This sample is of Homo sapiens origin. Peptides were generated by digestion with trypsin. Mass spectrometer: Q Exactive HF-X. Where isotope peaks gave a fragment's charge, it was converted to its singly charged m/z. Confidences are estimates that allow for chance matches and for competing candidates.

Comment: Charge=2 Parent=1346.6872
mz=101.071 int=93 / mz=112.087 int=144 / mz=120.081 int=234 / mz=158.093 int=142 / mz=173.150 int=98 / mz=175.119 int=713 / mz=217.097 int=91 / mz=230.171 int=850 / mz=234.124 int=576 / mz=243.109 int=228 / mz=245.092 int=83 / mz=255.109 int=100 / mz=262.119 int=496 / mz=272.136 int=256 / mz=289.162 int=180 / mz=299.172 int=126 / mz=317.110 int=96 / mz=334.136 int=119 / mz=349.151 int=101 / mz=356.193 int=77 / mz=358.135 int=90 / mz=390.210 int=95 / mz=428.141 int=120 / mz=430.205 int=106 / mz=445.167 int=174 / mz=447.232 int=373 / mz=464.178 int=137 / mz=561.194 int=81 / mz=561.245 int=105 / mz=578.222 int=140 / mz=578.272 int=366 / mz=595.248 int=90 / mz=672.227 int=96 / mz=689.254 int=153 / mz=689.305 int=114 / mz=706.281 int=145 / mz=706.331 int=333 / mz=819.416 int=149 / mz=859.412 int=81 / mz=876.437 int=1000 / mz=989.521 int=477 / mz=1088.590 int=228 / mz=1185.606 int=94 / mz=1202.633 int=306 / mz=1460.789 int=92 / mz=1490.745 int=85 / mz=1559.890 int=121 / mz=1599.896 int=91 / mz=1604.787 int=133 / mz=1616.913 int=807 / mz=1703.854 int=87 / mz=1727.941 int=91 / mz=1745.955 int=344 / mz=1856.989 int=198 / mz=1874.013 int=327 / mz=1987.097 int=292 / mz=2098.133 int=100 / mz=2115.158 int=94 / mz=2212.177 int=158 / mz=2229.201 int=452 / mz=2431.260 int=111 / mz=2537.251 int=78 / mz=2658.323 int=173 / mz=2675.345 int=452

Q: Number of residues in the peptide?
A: 22 amino acid residues.

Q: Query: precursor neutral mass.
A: 2691.360 Da, which is the difference m/z − 1.00728 multiplied by 2.

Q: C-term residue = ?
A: Arginine (R).

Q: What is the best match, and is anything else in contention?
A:
1. NFSDNQLQEGK[TMT6plex]NVIGLQMGTNR, 0.99

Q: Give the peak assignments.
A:
- 101.071: immonium Q
- 112.087: immonium R-NH3
- 120.081: immonium F
- 158.093: y1-NH3+
- 175.119: y1+
- 230.171: tag ion
- 234.124: a2+
- 243.109: internal-NQ
- 245.092: b2-NH3+
- 262.119: b2+
- 272.136: y2-NH3+
- 289.162: y2+
- 299.172: internal-GLQ
- 317.110: internal-SDN
- 349.151: b3+
- 356.193: internal-NQL
- 358.135: internal-DNQ
- 390.210: y3+
- 430.205: y4-NH3+
- 445.167: internal-SDNQ
- 447.232: y4+
- 464.178: b4+
- 561.194: b5-NH3+
- 561.245: y5-NH3+
- 578.222: b5+
- 578.272: y5+
- 689.254: b6-NH3+
- 689.305: y6-NH3+
- 706.281: b6+
- 706.331: y6+
- 819.416: y7+
- 859.412: y8-NH3+
- 876.437: y8+
- 989.521: y9+
- 1088.590: y10+
- 1185.606: y11-NH3+
- 1202.633: y11+
- 1490.745: b11+
- 1559.890: y12+
- 1599.896: y13-NH3+
- 1604.787: b12+
- 1616.913: y13+
- 1703.854: b13+
- 1727.941: y14-H2O+
- 1745.955: y14+
- 1856.989: y15-NH3+
- 1874.013: y15+
- 1987.097: y16+
- 2098.133: y17-NH3+
- 2115.158: y17+
- 2212.177: y18-NH3+
- 2229.201: y18+
- 2431.260: y20+

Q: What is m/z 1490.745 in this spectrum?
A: At m/z 1490.745: b11+, corresponding to the first 11 residues (NFSDNQLQEGK), charge 1+.

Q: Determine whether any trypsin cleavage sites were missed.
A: Missed cleavages: 1; C-terminal to K11.